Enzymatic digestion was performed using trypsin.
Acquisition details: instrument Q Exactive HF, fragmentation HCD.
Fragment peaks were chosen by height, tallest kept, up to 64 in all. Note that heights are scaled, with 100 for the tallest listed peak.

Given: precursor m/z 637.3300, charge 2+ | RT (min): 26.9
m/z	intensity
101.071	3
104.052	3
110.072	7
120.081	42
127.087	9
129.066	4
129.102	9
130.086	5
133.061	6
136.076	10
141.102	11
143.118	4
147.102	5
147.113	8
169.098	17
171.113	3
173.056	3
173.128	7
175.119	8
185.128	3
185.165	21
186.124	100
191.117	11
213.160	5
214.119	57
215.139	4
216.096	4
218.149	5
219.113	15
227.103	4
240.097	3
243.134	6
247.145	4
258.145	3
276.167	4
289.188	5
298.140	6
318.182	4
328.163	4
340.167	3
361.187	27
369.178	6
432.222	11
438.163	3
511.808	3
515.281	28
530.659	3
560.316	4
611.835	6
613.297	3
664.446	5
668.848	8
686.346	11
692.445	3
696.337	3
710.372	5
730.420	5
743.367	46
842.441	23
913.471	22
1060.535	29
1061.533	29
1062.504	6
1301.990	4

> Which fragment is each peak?
a2 186.124 | b2 214.119 | y8 743.367 | F immonium 120.081 | y11 iso1 1061.533 | y11 1060.535 | y5 515.281 | b3 361.187 | y9 842.441 | y10 913.471 | internal-FA 219.113 | y7 686.346 | b4 432.222 | internal-FA-CO 191.117 | y1-H2O 129.102 | y1 147.113 | internal-PEA 298.140 | internal-PEAA 369.178 | y1-NH3 130.086 | y2 218.149 | y3 289.188 | internal-VF 247.145 | internal-VFA 318.182 | internal-PE 227.103 | internal-AV-CO 143.118 | internal-VGGN 328.163 | internal-AV 171.113

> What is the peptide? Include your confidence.
  NVFAVGGNPEAAK	firm, 99%

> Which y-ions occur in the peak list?
y1, y2, y3, y5, y7, y8, y9, y10 and y11.

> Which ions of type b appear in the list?
b2, b3 and b4.

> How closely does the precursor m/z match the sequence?
Using the theoretical m/z of 637.3304, one obtains an error of -0.6 ppm.